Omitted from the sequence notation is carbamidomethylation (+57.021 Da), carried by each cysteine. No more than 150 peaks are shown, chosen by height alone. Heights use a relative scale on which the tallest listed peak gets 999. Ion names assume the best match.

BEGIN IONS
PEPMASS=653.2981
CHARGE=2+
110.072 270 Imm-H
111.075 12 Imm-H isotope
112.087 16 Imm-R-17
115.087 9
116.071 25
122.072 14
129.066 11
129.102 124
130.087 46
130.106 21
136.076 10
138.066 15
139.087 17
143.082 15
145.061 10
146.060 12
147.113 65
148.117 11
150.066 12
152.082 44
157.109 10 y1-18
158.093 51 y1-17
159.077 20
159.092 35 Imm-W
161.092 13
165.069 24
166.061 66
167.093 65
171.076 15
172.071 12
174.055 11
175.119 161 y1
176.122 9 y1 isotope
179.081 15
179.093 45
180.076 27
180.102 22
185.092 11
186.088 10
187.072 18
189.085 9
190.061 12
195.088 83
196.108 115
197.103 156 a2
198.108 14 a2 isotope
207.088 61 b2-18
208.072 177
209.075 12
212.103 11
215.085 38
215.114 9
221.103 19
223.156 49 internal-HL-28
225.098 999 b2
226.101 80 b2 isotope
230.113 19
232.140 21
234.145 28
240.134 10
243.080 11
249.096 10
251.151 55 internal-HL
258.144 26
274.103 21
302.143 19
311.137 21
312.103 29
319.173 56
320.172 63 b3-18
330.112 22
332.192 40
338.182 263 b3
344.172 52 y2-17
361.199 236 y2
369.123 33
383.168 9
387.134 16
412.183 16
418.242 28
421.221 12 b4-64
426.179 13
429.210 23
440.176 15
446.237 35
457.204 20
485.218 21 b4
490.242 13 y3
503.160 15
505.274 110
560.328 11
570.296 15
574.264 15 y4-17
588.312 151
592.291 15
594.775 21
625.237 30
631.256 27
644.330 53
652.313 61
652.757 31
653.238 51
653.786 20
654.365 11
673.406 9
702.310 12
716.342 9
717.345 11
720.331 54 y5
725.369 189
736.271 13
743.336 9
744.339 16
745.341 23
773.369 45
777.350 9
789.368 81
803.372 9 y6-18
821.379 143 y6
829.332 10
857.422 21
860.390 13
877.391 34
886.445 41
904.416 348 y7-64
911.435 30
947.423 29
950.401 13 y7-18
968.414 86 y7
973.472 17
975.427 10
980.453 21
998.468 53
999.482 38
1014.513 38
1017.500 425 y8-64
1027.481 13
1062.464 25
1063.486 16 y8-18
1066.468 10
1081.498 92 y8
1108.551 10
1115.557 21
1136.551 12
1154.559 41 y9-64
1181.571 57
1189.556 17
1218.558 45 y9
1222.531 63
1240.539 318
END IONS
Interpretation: SHLM[Oxidation]TETEWR
P(correct): 99%
PTMs: oxidation on M4
Theoretical neutral mass: 1304.5819 Da
Precursor mass error: -0.2 ppm
Explained intensity: 51%
Cleavages seen: 8 of 9
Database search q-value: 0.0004
Observed mass: 1304.582 Da
Order not fixed by the main ion series: E6-T7

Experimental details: Species listed for the study: Spodoptera frugiperda and Trichoplusia ni. Conditions of this sample: strain: Sf21; material: cells; extract: tryptic peptides, high pH reversed-phase prefractionated; method: MaxQuant Andromeda peak list, HCD FTMS. Protein cleavage by trypsin. Fragment m/z values are singly charged equivalents where a charge could be assigned, and as recorded otherwise.